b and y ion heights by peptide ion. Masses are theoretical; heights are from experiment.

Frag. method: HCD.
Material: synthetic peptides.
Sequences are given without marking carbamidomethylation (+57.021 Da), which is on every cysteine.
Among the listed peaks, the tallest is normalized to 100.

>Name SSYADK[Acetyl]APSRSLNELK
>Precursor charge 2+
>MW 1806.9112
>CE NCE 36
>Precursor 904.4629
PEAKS
147.1128,26 y1
175.0713,4 b2
260.1969,24 y2
338.1347,17 b3
409.1718,5 b4
503.2824,4 y4
642.8671,7 y11^2+
1043.5844,100 y9
1114.6215,63 y10
1284.7271,32 y11
1399.7540,24 y12
1419.6863,4 b13
1470.7911,12 y13
1548.7289,21 b14

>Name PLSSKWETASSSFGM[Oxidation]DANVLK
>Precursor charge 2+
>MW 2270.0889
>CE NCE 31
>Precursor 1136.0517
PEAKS
147.1128,9 y1
211.1441,48 b2
260.1969,39 y2
298.1761,70 b3
359.2653,22 y3
385.2082,26 b4
473.3082,26 y4
513.3031,100 b5
544.3453,57 y5
659.3723,22 y6
699.3824,52 b6
828.4250,78 b7
863.4291,30 y8
864.3827,13 b16^2+
929.4727,39 b8
956.9227,26 b18^2+
1000.5098,43 b9
1006.4569,13 b19^2+
1097.5295,22 y10
1271.5936,39 y12
1342.6307,35 y13
1572.7211,39 y15

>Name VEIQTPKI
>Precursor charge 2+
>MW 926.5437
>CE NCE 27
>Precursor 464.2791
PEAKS
132.1019,9 y1
229.1183,86 b2
260.1969,9 y2
342.2024,6 b3
350.2236,10 y6^2+
357.2496,53 y3
458.2973,32 y4
571.3086,2 b5
586.3559,31 y5
699.4399,100 y6
828.4825,64 y7

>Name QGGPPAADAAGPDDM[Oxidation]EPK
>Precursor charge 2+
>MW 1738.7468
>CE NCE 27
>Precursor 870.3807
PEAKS
186.0873,3 b2
243.1088,4 b3
244.1656,19 y2
340.1616,4 b4
373.2082,2 y3
437.2143,3 b5
508.2514,8 b6
520.2436,9 y4
579.2885,9 b7
635.2705,9 y5
694.3155,6 b8
700.8035,4 y14^2+
749.3300,100 y15^2+
765.3526,6 b9
777.8407,24 y16^2+
806.3514,4 y17^2+
836.3897,9 b10
847.3502,20 y7
893.4112,3 b11
904.3717,62 y8
975.4088,32 y9
1046.4459,28 y10
1161.4729,33 y11
1220.5178,2 b14
1232.5100,33 y12
1303.5471,10 y13
1400.5999,23 y14
1496.5958,3 b16
1554.6741,2 y16

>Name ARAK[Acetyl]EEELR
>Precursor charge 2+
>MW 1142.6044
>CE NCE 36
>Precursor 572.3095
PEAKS
175.1190,57 y1
228.1455,10 b2
288.2030,100 y2
299.1826,3 b3
299.6690,2 b5^2+
417.2456,14 y3
469.2881,9 b4
546.2882,19 y4
598.3307,19 b5
675.3308,23 y5
727.3734,32 b6
845.4363,18 y6
856.4159,91 b7
916.4734,54 y7
969.5000,13 b8

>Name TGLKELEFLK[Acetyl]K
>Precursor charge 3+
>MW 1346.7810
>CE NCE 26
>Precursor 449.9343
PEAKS
147.1128,7 y1
159.0764,17 b2
215.6548,5 y3^2+
265.1526,2 b5^2+
272.1605,4 b3
289.1891,26 y4^2+
317.2183,45 y2
321.6947,4 b6^2+
386.2160,13 b7^2+
400.2554,4 b4
410.2524,3 y6^2+
430.3024,59 y3
529.2980,23 b5
538.8212,22 y8^2+
577.3708,100 y4
595.3632,28 y9^2+
623.8739,60 y10^2+
642.3821,40 b6
706.4134,23 y5
771.4247,36 b7
819.4975,7 y6
918.4931,7 b8
948.5400,14 y7

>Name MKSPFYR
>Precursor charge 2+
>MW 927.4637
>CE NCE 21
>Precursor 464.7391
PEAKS
175.1190,2 y1
260.1427,36 b2
335.1714,1 y5^2+
347.1747,15 b3
399.2189,12 y6^2+
582.3035,35 y4
669.3355,100 y5
797.4304,9 y6

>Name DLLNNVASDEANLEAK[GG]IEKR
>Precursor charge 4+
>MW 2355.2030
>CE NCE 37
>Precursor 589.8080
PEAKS
175.1190,32 y1
229.1183,66 b2
303.2139,52 y2
342.2024,11 b3
394.2429,5 y5^2+
429.7614,13 y6^2+
432.2565,34 y3
456.2453,16 b4
494.2827,18 y7^2+
545.3406,42 y4
550.8248,28 y8^2+
570.2882,62 b5
607.8462,35 y9^2+
643.3647,42 y10^2+
669.3566,24 b6
707.8860,23 y11^2+
765.3995,15 y12^2+
787.4785,38 y5
808.9155,44 y13^2+
844.4341,44 y14^2+
858.5156,79 y6
893.9683,3 y15^2+
987.5582,100 y7
1100.6422,43 y8
1214.6852,33 y9
1285.7223,15 y10
1414.7649,5 y11

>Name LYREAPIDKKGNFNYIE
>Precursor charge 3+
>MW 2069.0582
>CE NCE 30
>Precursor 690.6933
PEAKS
148.0604,47 y1
261.1445,48 y2
277.1547,10 b2
317.1714,5 b5^2+
365.6978,62 b6^2+
422.2398,8 b7^2+
424.2078,3 y3
433.2558,5 b3
479.7533,9 b8^2+
556.7904,1 y9^2+
562.2984,8 b4
607.8482,6 b10^2+
633.3355,58 b5
636.3589,6 b11^2+
693.3804,7 b12^2+
719.3723,2 y12^2+
730.3882,4 b6
766.9146,15 b13^2+
823.9361,48 b14^2+
843.4723,17 b7
897.4626,14 y15^2+
905.4678,100 b15^2+
958.4993,32 b8
962.0098,11 b16^2+
1086.5942,6 b9
1214.6892,3 b10